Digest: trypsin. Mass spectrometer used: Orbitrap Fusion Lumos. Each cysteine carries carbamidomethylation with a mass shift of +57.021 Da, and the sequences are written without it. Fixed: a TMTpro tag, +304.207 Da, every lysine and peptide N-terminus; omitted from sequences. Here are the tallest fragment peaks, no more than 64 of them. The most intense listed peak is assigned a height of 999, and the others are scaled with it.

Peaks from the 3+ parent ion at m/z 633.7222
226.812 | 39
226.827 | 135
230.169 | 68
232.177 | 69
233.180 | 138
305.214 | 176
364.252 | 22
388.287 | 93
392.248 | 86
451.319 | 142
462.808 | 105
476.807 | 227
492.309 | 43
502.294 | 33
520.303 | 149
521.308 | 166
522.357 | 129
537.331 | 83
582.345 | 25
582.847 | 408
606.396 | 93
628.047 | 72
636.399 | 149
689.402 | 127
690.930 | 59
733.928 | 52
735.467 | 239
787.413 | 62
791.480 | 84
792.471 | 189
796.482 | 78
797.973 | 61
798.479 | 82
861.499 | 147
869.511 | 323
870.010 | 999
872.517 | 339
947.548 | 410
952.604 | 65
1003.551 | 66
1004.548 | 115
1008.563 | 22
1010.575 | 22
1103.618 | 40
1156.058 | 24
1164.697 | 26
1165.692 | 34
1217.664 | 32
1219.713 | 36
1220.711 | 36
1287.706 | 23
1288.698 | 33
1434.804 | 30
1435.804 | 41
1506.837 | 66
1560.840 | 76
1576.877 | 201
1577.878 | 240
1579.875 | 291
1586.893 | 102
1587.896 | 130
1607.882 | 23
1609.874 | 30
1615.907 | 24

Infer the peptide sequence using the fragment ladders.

A precursor at m/z 633.7222 with charge 3+ means a neutral mass of 1898.145 Da.

y ladder (C-terminus first), start = water + proton (19.018):
y1 451.319: +432.301 = K(+304.21)
y2 522.357: +71.038 = A
y3 636.399: +114.042 = N
y4 735.467: +99.068 = V
y6 947.548: +212.081 = a gap that may be D + P (this step gives no order)
Last y ion to MH+: 951.60 = unidentified residues

Here is the b series, read from the N-terminus and starting from a proton (1.007):
b1 392.248: +391.241 = S with the terminal +304.21
b2 520.303: +128.055 = Q
b3 952.604: +432.301 = K(+304.21)

Partial sequence: SQK[212.081]VNAK.

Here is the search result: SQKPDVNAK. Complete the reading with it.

212.081 = PD (calculated 212.080)
Its calculated mass is 1898.141 Da, and the precursor gives 1898.145.

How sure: very strong
Peak assignments:
tag ion 305.21
a(1) 364.25
b(1) 392.25
y(1) 451.32
b(3)^2+ 476.81
a(2) 492.31
b(2)-H2O 502.29
b(2) 520.30
y(2) 522.36
b(5)^2+ 582.85
parent-NH3^3+ 628.05
y(3) 636.40
b(7)^2+ 689.40
y(4) 735.47
y(6) 947.55
b(3) 952.60